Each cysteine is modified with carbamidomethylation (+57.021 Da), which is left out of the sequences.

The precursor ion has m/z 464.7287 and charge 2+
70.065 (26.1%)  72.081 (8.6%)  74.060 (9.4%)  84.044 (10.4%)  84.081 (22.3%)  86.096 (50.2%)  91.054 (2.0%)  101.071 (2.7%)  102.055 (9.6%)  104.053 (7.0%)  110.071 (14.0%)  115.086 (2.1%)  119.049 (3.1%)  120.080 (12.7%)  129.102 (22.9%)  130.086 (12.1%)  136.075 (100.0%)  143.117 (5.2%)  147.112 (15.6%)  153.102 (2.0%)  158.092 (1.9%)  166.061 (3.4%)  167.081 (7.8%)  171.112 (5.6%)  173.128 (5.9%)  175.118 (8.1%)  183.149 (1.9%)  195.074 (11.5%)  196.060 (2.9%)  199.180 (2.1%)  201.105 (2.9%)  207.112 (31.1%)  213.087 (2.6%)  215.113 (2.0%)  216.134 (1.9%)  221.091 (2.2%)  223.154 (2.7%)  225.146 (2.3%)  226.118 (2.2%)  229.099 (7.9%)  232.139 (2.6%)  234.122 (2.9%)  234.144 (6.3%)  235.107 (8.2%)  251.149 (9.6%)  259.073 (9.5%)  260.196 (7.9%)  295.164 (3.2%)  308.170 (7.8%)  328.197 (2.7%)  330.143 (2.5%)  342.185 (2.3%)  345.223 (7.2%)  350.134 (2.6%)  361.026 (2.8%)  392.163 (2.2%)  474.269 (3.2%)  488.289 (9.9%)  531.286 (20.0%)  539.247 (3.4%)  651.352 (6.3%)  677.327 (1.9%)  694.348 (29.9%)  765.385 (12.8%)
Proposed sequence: YAYGELGR, almost certain
Elemental formula: C42H61N11O13; Calculated monoisotopic mass: 927.4450 Da; Precursor error: -2.3 ppm; Protein: peptidylprolyl isomerase (MEDL_14787, A0A8S3QSY8); Species: Mytilus edulis; Residues whose order the peaks leave open: none
Annotated peaks:
mz,ion
84.044,imm E-H2O
86.096,imm L/I
102.055,imm E
136.075,imm Y
143.117,LG-CO internal
158.092,y1-NH3
171.112,LG internal
175.118,y1
207.112,a2
215.113,y2-NH3
221.091,YG internal
232.139,y2
235.107,b2
328.197,y3-NH3
345.223,y3
350.134,YGE internal
474.269,y4
531.286,y5
677.327,y6-NH3
694.348,y6
765.385,y7

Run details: The sample analysed here came from Mytilus edulis. Sample conditions: material: digestive gland mitochondria; extract: phosphoprotein enrichment; treatment: hypoxia-reoxygenation (10 min anoxia, 15 min reoxygenation). The peptides come from proteins digested with trypsin. The mass spectrometer used for acquisition was Q Exactive.